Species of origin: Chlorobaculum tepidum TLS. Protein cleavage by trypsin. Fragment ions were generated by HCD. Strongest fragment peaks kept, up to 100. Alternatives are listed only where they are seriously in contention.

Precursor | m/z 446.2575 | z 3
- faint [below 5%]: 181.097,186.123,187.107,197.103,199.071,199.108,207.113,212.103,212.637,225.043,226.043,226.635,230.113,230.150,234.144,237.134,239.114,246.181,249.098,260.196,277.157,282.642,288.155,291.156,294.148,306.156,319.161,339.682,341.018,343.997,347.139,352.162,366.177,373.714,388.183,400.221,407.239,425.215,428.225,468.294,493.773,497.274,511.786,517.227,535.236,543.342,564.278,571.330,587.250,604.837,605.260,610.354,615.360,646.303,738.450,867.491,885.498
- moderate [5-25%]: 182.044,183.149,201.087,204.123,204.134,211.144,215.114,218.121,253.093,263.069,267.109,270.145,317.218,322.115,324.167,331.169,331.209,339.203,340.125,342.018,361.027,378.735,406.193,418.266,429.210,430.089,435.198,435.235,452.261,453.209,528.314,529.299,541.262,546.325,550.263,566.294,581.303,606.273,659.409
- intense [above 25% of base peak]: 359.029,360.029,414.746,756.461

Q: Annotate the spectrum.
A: {"260.196": "y2", "317.218": "y3", "418.266": "y4", "546.325": "y5", "659.409": "y6", "756.461": "y7", "378.735": "y7++", "885.498": "y8", "511.786": "y9++", "604.837": "y11++", "452.261": "b4", "226.635": "b4++", "581.303": "b5", "291.156": "b5++", "339.682": "b6++", "528.314": "y5-H2O", "529.299": "y5-NH3", "738.450": "y7-H2O", "867.491": "y8-H2O", "199.108": "b2-NH3", "435.235": "b4-NH3", "218.121": "b4-NH3++", "564.278": "b5-NH3", "282.642": "b5-NH3++", "331.169": "b6-NH3++", "306.156": "internal SVH-H2O", "324.167": "internal SVH", "339.203": "internal PLQ", "366.177": "internal VHE", "400.221": "internal LQTG", "453.209": "internal SVHE", "497.274": "internal PLQTG", "610.354": "internal PLQTGL"}

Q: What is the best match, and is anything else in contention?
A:
  KSVHEPLQTGLK (99%)